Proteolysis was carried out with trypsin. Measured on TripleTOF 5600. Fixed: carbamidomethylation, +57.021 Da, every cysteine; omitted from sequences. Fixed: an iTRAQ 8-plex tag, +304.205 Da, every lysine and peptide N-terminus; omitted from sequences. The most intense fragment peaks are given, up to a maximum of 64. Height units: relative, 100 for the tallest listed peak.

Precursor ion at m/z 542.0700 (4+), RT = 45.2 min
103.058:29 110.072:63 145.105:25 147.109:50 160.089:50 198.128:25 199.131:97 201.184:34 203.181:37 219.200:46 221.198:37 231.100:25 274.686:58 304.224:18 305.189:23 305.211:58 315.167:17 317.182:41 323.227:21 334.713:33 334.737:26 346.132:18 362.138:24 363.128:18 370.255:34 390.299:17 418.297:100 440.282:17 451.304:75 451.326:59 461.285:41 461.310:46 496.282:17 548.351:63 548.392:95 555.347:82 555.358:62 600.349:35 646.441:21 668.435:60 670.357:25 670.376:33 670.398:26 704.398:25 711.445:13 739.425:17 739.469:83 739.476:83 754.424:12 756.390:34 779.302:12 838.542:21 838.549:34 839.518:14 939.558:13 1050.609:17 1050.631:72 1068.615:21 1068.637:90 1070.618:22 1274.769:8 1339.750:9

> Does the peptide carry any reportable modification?
No reportable modification.

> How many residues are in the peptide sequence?
Residue count: 14.

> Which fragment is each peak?
- 451.326: y1
- 274.686: y2^2
- 418.297: b1
- 555.358: b2
- 668.435: b3
- 739.476: b4
- 838.542: b5
- 1068.637: b7
- 600.349: b8^2
- 1050.631: b7-H2O
- 1339.750: b10-H2O
- 670.376: b10-H2O^2
- 390.299: a1
- 362.138: internal-TEM
- 110.072: immonium H
- 305.211: cleaved tag

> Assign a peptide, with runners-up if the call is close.
IHLAVTEMASLFPK
Assignment confidence: firm, 99%

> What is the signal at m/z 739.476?
The signal at m/z 739.476 is annotated b4: the first 4 residues (IHLA), charge 1+.